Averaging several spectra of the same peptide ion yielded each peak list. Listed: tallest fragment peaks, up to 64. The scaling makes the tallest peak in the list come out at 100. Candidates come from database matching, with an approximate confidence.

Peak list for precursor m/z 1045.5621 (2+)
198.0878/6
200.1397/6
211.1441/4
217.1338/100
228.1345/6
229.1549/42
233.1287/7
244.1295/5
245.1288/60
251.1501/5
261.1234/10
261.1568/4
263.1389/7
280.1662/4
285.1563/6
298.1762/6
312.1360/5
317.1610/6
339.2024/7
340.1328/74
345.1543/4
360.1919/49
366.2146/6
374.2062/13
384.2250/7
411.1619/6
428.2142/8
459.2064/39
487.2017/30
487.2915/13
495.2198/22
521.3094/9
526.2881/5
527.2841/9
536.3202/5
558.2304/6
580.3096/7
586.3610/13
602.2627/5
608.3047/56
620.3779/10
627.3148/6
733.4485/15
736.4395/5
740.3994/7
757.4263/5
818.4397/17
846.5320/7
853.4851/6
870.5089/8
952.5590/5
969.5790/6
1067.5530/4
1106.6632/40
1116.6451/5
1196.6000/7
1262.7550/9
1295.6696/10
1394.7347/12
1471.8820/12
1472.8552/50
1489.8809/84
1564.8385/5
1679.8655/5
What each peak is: 1067.5530 y9 | 1196.6000 y10 +E | 1295.6696 y11 +V | 1394.7347 y12 +V | 1564.8385 y14 +GI | 1679.8655 y15 +D | 298.1762 b3 +PSL | 526.2881 b5 +LD | 280.1662 b3-H2O
Assignment: PSLLDGIVVEYYGTPTPLR
Estimated probability: 90%
Competing matches: none close
Modified residues: none | Molecular formula: C97H152N22O29 | Explained intensity: 6% | Protein: Ribosome-recycling factor (frr, P0A805) | Location: 34-52 | Protein's organism: Escherichia coli | Order taken from the database: P1-L3, G6-I7, Y11-R19

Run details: Source organism: Escherichia coli. Frag. method: HCD.